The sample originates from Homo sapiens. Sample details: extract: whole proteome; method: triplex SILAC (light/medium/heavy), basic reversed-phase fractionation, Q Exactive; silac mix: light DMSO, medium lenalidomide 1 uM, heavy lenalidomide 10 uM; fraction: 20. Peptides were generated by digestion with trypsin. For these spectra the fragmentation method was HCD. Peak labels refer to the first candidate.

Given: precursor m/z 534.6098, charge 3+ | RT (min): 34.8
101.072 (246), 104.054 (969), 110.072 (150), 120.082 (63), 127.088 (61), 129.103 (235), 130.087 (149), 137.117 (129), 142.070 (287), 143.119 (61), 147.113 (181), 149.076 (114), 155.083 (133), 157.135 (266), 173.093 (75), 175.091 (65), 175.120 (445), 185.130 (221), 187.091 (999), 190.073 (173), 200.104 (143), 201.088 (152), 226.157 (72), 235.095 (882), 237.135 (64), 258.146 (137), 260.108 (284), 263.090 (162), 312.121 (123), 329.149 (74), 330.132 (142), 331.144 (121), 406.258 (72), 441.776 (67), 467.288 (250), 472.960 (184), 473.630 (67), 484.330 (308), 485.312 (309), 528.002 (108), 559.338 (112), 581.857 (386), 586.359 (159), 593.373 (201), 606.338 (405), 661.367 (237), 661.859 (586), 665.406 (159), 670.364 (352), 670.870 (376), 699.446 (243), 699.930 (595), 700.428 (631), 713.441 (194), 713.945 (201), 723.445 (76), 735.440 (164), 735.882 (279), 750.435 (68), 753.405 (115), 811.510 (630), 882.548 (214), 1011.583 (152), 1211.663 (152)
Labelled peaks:
- 147.113: y1
- 485.312: y4
- 586.359: y5
- 811.510: y7
- 406.258: y7²⁺
- 882.548: y8
- 441.776: y8²⁺
- 1011.583: y9
- 1211.663: y11
- 606.338: y11²⁺
- 670.364: y12²⁺
- 735.882: y13²⁺
- 263.090: b2
- 129.103: y1-H2O
- 130.087: y1-NH3
- 258.146: y2-NH3
- 661.367: y12-H2O²⁺
- 661.859: y12-NH3²⁺
- 235.095: a2
- 312.121: internal AEE-H2O
- 329.149: internal QAE
- 330.132: internal AEE
- 331.144: internal MQA
- 665.406: internal PKTPLQ
- 101.072: imm(Q)
- 104.054: imm(M)
- 670.870: y12²⁺ 13C
Peptide candidates:
  MMQAEEAPKTPLQK | almost certain
Calculated mass: 1600.7953 Da
Explained intensity: 49%
Taxon: Homo sapiens